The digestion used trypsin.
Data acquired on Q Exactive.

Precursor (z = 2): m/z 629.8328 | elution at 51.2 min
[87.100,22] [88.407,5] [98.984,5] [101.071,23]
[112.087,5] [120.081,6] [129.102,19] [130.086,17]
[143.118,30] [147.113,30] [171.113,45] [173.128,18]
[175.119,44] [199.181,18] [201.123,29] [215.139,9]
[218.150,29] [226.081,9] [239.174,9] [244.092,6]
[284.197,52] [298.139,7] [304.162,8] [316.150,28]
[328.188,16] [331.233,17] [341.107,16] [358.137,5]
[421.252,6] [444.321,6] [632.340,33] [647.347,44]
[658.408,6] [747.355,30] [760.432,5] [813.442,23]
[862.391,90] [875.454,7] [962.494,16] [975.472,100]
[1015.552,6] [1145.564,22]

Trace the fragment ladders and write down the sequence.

The neutral mass of the precursor (m/z 629.8328, 2+) is 1257.651 Da.

Start at 19.018 (water plus a proton) and follow the y series from the C-terminus:
y1 175.119: +156.101 = R
y2 304.162: +129.043 = E
y? 632.340: +328.178 = a gap of unknown composition
y? 747.355: +115.015 = D
y? 862.391: +115.036 = D
y? 975.472: +113.081 = L/I
y? 1145.564: +170.092 = tentatively A + V, or G + L/I, order unknown
Taking the last y ion from MH+ leaves 113.09 = L/I

Reading from the N-terminal end, the b series starts at a proton (1.007):
b2 171.113: +170.106 = tentatively A + V, or G + L/I, order unknown
b3 284.197: +113.084 = L/I

Between the cleavages of b 171.113 and y 1145.564, by the precursor mass: 57.01 = G

These singly charged ions give only part of the sequence: LGLLDD<328.178>ER. L is written for L/I.

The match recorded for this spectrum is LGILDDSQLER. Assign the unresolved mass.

Gap 328.178 -> SQL (328.175)
Whole peptide: calculated 1257.656 Da, measured 1257.651.

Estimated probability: 99%
Interpreted peaks:
975.472	y8
862.391	y7
284.197	b3
171.113	b2
175.119	y1
632.340	y5
143.118	a2
747.355	y6
101.071	imm. Q
1145.564	y10
304.162	y2
112.087	imm. R-NH3
Another precursor seems to contribute: QNDQIDVLLAK/2 at m/z 628.85, with y1 147.113, y2 218.150, y3 331.233, b3 358.137, y4 444.321, y6 658.408